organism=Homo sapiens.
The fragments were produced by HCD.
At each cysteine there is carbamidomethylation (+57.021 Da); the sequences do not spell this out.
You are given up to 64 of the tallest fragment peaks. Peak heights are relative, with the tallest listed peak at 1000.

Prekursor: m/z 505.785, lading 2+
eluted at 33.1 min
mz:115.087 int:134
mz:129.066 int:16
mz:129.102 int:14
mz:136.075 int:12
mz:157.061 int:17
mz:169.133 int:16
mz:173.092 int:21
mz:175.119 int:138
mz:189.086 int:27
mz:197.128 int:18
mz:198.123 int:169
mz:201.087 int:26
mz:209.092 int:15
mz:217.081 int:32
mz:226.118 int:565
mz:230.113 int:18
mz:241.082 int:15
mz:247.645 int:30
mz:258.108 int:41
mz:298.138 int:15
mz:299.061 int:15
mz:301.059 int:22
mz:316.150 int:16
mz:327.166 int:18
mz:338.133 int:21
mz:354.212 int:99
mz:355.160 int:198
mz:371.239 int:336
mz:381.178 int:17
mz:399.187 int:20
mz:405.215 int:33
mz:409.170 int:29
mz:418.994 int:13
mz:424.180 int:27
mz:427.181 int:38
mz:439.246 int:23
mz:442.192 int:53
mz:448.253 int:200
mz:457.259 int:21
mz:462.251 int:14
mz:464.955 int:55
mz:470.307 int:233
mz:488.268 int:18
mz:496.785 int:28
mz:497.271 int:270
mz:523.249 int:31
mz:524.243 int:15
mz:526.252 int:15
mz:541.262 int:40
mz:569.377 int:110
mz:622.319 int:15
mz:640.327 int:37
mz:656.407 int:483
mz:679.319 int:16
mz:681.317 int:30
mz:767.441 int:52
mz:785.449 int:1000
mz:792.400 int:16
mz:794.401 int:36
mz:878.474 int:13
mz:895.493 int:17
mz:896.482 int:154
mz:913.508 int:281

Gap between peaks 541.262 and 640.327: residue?
The gap comes to 99.065. The residue that fits is valine (V), residue mass 99.068.

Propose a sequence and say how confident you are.
PQESVVPVR (confidence 0.99)

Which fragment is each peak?
169.133	internal VP-CO
175.119	y1
189.086	internal ES-CO
197.128	internal VP
198.123	a2
209.092	b2-NH3
217.081	internal ES
226.118	b2
230.113	internal QE-CO
258.108	internal QE
298.138	internal ESV-H2O
316.150	internal ESV
327.166	a3
338.133	b3-NH3
354.212	y3-NH3
355.160	b3
371.239	y3
424.180	b4-H2O
442.192	b4
448.253	y8-H2O(2+)
457.259	y8(2+)
470.307	y4
497.271	precursor-NH3(2+)
523.249	b5-H2O
541.262	b5
569.377	y5
622.319	b6-H2O
640.327	b6
656.407	y6
767.441	y7-H2O
785.449	y7
895.493	y8-H2O
896.482	y8-NH3
913.508	y8

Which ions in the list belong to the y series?
y1, y3, y4, y5, y6, y7 and y8.

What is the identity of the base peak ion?
The peak at m/z 785.449 is y7: the last 7 residues (ESVVPVR), charge 1+.